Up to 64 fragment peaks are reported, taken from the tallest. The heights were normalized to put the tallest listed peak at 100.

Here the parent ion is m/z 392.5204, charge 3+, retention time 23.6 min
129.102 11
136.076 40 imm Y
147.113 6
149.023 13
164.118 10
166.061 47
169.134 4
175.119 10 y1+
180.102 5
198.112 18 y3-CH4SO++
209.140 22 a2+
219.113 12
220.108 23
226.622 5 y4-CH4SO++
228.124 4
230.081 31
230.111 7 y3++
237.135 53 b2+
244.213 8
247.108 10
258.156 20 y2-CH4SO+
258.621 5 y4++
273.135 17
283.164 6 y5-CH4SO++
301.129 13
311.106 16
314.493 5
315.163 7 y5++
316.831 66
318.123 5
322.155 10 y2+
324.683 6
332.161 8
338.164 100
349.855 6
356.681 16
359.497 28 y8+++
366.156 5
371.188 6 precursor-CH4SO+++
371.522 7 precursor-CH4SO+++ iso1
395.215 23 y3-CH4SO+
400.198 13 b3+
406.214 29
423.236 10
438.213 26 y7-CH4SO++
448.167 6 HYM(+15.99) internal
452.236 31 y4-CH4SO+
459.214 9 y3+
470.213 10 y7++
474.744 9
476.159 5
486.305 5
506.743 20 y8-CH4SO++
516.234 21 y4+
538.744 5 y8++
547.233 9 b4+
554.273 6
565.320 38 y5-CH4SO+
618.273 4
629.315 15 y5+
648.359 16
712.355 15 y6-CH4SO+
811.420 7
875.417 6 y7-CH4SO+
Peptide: VHYM(+15.99)LGHM(+15.99)R
Match probability: 99%
Modified residues: oxidation on M4 and oxidation on M8
Formula: C50H78N16O13S2
Explained intensity: 48%
Bonds covered: 8 of 8
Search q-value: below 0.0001
Order taken from the database: none

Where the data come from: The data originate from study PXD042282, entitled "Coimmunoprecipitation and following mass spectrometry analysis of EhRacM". This one is from Entamoeba histolytica HM-1:IMSS. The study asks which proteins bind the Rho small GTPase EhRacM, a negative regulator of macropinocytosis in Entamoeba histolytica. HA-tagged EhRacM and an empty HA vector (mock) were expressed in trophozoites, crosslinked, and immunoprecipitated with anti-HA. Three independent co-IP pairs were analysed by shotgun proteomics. Sample details: strain: HM-1:IMSS; material: trophozoites; genotype: empty vector (pEhEx-HA mock); treatment: DSP crosslinking; medium: BIS medium; extract: anti-HA co-immunoprecipitation eluate. The proteins were cleaved with trypsin. These spectra were measured on Orbitrap Fusion Lumos.